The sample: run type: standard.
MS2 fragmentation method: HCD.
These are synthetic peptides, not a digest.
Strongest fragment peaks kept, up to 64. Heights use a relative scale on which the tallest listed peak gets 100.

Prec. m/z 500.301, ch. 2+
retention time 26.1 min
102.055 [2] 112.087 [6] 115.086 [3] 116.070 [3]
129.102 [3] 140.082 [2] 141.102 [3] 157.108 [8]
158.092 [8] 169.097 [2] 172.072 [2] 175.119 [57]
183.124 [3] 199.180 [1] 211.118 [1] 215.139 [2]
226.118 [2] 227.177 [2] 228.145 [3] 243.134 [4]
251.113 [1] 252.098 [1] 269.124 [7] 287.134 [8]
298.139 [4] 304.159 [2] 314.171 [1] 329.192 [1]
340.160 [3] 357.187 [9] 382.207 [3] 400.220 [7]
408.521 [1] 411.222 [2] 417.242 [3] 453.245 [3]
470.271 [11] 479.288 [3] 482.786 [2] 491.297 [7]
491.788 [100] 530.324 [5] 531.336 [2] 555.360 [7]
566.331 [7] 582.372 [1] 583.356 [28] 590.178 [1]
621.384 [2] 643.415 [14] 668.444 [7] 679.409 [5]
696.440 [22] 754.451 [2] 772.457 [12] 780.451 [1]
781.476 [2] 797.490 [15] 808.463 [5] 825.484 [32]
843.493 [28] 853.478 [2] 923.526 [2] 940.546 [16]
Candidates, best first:
* RAELILER | 0.99
PTMs: none | Calculated monoisotopic mass: 998.5873 Da | Bonds covered: 7 of 7 | Neutral mass: 998.587 Da | Order not shown by the fragments: none
Assigned peaks: 102.055: immonium E, 112.087: immonium R-NH3, 157.108: y1-H2O, 158.092: y1-NH3, 175.119: y1, 199.180: internal LI-CO, 211.118: b2-NH3, 215.139: internal EL-CO, 227.177: internal LI, 228.145: b2, 243.134: internal EL, 287.134: y2-NH3, 304.159: y2, 314.171: internal AEL, 329.192: a3, 340.160: b3-NH3, 357.187: b3, 400.220: y3-NH3, 417.242: y3, 453.245: b4-NH3, 470.271: b4, 491.297: p-H2O^2, 491.788: p-NH3^2, 530.324: y4, 555.360: a5, 566.331: b5-NH3, 583.356: b5, 643.415: y5, 668.444: a6, 679.409: b6-NH3, 696.440: b6, 754.451: y6-H2O, 772.457: y6, 797.490: a7, 808.463: b7-NH3, 825.484: b7, 843.493: y7